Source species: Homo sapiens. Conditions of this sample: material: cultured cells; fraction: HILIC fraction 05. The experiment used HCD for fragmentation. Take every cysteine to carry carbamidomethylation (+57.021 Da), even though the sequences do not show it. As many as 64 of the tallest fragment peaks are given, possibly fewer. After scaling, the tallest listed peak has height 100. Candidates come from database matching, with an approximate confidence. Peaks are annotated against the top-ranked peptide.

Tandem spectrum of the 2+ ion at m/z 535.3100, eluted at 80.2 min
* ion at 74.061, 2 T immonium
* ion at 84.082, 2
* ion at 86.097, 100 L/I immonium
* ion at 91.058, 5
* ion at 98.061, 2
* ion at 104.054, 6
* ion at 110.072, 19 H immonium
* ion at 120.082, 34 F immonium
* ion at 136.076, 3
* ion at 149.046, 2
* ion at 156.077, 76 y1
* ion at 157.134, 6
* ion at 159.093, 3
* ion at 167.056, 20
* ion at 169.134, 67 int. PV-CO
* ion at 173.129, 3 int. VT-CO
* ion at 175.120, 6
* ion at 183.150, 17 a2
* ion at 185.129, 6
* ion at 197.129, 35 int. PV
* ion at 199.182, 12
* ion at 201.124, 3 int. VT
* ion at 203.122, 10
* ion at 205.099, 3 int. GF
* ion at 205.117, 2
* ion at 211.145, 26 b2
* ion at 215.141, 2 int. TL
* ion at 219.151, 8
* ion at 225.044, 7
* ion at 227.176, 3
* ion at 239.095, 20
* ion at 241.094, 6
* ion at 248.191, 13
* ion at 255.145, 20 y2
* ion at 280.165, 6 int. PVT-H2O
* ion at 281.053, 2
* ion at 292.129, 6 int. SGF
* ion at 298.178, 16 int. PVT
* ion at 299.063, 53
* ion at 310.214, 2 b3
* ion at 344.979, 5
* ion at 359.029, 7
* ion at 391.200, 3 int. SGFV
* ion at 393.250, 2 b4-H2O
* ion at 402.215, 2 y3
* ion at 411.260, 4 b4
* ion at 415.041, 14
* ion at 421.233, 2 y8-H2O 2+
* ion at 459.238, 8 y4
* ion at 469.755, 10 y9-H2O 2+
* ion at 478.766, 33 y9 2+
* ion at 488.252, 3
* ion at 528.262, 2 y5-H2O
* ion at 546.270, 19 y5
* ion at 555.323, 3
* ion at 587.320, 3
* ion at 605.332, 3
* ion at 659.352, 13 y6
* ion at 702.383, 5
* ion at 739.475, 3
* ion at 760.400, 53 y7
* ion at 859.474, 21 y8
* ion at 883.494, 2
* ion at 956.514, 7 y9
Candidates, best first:
1. IPVTLSGFVH, secure
Molecular formula: C51H80N12O13 | Calculated mass: 1068.5968 Da | Mass error: +8.1 ppm | Bond coverage: 9 of 9 | Source protein: E3 SUMO-protein ligase EGR2 (EGR2, P11161) | Order taken from the database: none